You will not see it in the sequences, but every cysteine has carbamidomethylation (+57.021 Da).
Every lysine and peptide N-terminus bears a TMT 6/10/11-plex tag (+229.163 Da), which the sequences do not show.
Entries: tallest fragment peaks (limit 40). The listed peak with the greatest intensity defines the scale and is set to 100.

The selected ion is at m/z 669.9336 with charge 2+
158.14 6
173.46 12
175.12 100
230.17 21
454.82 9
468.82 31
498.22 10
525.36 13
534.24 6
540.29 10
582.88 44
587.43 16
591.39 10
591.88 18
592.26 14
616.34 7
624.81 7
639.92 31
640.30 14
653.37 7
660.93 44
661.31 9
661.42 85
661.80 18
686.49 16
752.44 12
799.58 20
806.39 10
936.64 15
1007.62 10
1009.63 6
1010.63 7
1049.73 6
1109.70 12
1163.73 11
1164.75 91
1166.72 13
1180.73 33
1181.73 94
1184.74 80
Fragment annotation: 175.12 is y1; 230.17 is whole tag; 468.82 is b4^2; 525.36 is b5^2; 540.29 is y4; 582.88 is b6^2; 587.43 is b1; 653.37 is y5; 660.93 is precursor-18^2; 661.42 is precursor-17^2; 686.49 is b2; 752.44 is y6; 799.58 is b3; 936.64 is b4; 1164.75 is b6
Candidates, best first:
1. KVLHIDR: secure
Modifications: only the fixed ones; Mass error: -1.7 ppm; Intensity explained: 54%; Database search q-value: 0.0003; Species: Chaetomium thermophilum; Order taken from the database: none

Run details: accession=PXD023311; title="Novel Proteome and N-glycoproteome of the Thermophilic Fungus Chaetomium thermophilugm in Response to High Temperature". The sample material stems from Thermochaetoides thermophila. The sample: strain: CGMCC 3.17990; material: mycelium; medium: CCM medium; time: 3 days growth; temperature: 30, 50 and 55 °C mixed in one TMT set; fraction: 4. Digestion of the proteins employed trypsin. Instrument used: Q Exactive Plus. Fragmentation used: HCD.